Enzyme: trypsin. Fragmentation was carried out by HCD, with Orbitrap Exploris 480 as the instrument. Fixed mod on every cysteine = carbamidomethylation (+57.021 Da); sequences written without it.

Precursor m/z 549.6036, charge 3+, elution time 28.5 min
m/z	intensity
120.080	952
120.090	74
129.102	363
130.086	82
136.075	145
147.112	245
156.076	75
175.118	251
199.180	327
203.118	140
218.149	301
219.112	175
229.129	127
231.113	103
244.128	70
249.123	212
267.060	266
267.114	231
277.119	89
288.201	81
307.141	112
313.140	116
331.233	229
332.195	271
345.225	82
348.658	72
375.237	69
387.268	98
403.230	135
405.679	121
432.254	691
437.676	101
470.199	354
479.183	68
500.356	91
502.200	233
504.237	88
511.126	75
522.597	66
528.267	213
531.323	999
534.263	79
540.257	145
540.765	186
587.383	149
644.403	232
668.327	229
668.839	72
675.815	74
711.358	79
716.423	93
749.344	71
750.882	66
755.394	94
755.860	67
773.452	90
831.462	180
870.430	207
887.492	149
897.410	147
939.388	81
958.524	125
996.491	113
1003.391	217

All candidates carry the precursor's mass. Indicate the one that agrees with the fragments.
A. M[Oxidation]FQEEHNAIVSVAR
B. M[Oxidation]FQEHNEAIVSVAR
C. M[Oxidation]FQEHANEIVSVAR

C: M[Oxidation]FQEHANEIVSVAR. Count of matched b and y ions: 7 for A, 8 for B and 11 for C.

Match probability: 0.99
Interpreted peaks: Imm-F 120.080, y(1) 175.118, y(2)-NH3 229.129, b(2)-CH4SO 231.113, a(2) 267.114, y(3) 345.225, y(4) 432.254, b(7)^2 437.676, b(8)^2 502.200, parent-CH4SO^3 528.267, y(5) 531.323, y(6) 644.403, y(12)-NH3^2 668.327, y(7) 773.452, y(8) 887.492, b(8)-CH4SO 939.388, y(9) 958.524, b(8) 1003.391